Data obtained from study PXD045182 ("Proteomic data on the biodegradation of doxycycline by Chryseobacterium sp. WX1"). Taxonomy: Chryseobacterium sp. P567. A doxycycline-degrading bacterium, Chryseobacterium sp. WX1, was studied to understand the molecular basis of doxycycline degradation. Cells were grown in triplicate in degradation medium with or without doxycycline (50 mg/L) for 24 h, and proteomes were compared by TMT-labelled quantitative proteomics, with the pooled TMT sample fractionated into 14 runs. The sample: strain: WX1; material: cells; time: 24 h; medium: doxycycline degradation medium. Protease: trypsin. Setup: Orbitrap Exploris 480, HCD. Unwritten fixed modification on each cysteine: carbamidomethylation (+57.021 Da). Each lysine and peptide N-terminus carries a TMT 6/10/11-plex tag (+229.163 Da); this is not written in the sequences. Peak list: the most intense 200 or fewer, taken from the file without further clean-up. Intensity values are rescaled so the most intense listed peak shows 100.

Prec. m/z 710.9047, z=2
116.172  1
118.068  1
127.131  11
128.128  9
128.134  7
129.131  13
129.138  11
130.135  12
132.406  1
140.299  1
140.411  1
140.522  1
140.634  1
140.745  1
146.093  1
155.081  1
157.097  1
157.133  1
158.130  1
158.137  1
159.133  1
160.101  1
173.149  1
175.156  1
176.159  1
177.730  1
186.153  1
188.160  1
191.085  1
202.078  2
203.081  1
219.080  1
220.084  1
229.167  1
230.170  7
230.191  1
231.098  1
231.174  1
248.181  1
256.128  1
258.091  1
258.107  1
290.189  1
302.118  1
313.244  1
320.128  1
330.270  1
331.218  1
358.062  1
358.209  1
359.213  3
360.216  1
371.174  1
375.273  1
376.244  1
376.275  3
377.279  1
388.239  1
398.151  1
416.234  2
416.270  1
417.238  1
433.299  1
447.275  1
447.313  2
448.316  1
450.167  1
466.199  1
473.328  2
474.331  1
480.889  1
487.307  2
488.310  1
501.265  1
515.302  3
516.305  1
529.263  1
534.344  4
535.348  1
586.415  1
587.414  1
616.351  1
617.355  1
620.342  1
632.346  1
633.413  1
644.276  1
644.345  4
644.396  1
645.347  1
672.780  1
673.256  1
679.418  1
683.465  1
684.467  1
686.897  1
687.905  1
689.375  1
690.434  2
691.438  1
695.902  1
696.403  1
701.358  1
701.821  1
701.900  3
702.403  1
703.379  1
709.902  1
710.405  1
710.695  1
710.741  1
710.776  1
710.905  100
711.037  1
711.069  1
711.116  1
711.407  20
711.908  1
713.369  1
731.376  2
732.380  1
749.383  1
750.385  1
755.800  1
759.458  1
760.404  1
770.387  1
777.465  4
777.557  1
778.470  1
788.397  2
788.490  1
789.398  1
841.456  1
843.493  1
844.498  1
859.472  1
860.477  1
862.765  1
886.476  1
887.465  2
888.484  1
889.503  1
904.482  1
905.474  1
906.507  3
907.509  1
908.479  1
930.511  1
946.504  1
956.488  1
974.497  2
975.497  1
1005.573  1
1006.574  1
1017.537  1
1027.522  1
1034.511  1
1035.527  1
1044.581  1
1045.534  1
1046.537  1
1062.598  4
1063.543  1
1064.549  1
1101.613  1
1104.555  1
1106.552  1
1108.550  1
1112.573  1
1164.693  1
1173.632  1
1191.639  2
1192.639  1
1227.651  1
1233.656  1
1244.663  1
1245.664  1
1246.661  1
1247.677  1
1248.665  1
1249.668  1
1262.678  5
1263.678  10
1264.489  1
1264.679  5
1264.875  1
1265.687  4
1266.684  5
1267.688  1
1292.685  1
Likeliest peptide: EGVESGVSAK [very strong]
Calculated monoisotopic mass: 1419.7975 Da
Precursor mass error: -1.9 ppm
Intensity explained: 73%
Bonds covered: 9 of 9
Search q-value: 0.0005
Protein: 3,4-dihydroxy-2-butanone 4-phosphate synthase (ribB, A0A1Z3W4Q5)
Residues: 103-112
Stretches of unproven order: none
Peak assignments:
376.275 → y1
447.313 → y2
534.344 → y3
633.413 → y4
690.434 → y5
777.465 → y6
906.507 → y7
1005.573 → y8
1062.598 → y9
359.213 → b1
416.234 → b2
515.302 → b3
644.345 → b4
731.376 → b5
788.397 → b6
887.465 → b7
974.497 → b8
1045.534 → b9
759.458 → y6-H2O
1044.581 → y9-H2O
713.369 → b5-H2O
770.387 → b6-H2O
956.488 → b8-H2O
1027.522 → b9-H2O
331.218 → a1
388.239 → a2
487.307 → a3
616.351 → a4
703.379 → a5
760.404 → a6
859.472 → a7
946.504 → a8
1017.537 → a9
701.900 → prec-H2O²⁺
710.905 → prec²⁺
157.097 → internal GV
230.170 → intact tag
127.131 → reporter
128.128 → reporter
128.134 → reporter
129.131 → reporter
129.138 → reporter
130.135 → reporter
231.174 → intact tag isotope
360.216 → b1 isotope
377.279 → y1 isotope
417.238 → b2 isotope
448.316 → y2 isotope
488.310 → a3 isotope
516.305 → b3 isotope
535.348 → y3 isotope
617.355 → a4 isotope
645.347 → b4 isotope
691.438 → y5 isotope
702.403 → prec-H2O²⁺ isotope
732.380 → b5 isotope
778.470 → y6 isotope
789.398 → b6 isotope
860.477 → a7 isotope
907.509 → y7 isotope
975.497 → b8 isotope
1006.574 → y8 isotope
1046.537 → b9 isotope